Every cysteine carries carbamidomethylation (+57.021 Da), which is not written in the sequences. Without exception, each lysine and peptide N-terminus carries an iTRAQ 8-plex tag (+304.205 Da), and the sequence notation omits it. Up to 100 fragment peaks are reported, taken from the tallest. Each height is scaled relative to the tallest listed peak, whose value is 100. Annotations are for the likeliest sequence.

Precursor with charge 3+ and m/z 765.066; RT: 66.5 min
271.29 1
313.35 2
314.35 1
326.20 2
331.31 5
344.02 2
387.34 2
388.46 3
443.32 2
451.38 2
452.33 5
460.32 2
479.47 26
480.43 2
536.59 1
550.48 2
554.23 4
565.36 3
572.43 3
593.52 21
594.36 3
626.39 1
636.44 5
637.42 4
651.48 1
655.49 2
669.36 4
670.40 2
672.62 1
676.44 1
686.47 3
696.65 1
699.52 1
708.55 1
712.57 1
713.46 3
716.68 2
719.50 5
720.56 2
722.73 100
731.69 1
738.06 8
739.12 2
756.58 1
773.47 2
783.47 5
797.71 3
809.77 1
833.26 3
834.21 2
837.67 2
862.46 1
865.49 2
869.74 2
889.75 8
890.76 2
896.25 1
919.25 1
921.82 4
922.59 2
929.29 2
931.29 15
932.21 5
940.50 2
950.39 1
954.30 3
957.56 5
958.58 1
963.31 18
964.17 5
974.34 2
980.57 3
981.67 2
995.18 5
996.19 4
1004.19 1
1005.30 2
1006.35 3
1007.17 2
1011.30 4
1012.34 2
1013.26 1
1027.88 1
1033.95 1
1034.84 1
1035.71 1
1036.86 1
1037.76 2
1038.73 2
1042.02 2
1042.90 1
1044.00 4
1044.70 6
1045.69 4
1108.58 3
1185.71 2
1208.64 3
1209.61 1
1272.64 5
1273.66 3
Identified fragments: [(331.31, "y2"), (387.34, "y6++"), (452.33, "b1"), (479.47, "y8++"), (565.36, "b2"), (593.52, "y10++"), (636.44, "b3"), (686.47, "y5"), (773.47, "y6"), (783.47, "b4"), (957.56, "y8"), (958.58, "y8 M+1"), (1108.58, "b7")]
Putative peptide: M[Oxidation]LAM[Oxidation]PLDLDALSPEERR
Confidence in the match: 99%
Modifications: oxidation on M1 and oxidation on M4
Molecular formula: C90[13C]7H165N26[15N]O32S2
Protein match: Mitochondrial ribosomal protein L55 (Predicted), isoform CRA_a (Mrpl55, A6HEY4)
Position in protein: 80-96
Measured neutral mass: 2292.176 Da

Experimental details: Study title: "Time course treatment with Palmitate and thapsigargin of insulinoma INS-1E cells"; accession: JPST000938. The sample was obtained from Rattus rattus. For digestion, trypsin was used. Mass spectrometer LTQ Orbitrap Velos, fragmentation CID. The fragment scans are low resolution (about ±0.5 m/z).